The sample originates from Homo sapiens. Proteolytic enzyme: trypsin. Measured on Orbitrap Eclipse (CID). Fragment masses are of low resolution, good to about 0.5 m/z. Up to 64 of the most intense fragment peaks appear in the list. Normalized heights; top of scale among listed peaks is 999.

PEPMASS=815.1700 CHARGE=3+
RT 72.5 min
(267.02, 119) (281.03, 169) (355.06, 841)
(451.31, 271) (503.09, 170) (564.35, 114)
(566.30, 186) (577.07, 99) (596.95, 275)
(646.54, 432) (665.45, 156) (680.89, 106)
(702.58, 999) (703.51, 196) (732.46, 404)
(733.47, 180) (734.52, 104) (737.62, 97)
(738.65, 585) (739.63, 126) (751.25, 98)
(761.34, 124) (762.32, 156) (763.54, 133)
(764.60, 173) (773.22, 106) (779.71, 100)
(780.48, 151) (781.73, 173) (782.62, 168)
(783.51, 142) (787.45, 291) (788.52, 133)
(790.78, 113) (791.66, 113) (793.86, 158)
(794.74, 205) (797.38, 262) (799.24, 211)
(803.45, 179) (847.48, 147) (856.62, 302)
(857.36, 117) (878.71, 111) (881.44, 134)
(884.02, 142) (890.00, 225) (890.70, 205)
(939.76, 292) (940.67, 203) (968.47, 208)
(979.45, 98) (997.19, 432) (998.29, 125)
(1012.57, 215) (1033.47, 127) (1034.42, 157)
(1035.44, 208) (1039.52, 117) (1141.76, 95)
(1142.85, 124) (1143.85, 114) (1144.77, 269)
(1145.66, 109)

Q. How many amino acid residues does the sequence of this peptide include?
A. It has 15 residues.

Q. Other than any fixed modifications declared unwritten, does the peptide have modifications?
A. Yes. Modification entry: a TMTpro tag on the N-terminus, a TMTpro tag on K1 and a TMTpro tag on K15.

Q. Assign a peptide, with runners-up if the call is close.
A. [TMTpro]-K[TMTpro]ATAVLVIASTDVDK[TMTpro]
ID confidence: very high

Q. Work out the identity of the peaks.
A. 738.65: b9(2+), 646.54: b7(2+), 997.19: b14(2+), 732.46: y11(2+), 939.76: b13(2+), 596.95: b6(2+), 451.31: y1, 890.00: b12(2+), 968.47: y6, 566.30: y2, 665.45: y3, 780.48: y4 or a2, 881.44: y5, 1039.52: y7, 577.07: y8(2+), 737.62: b1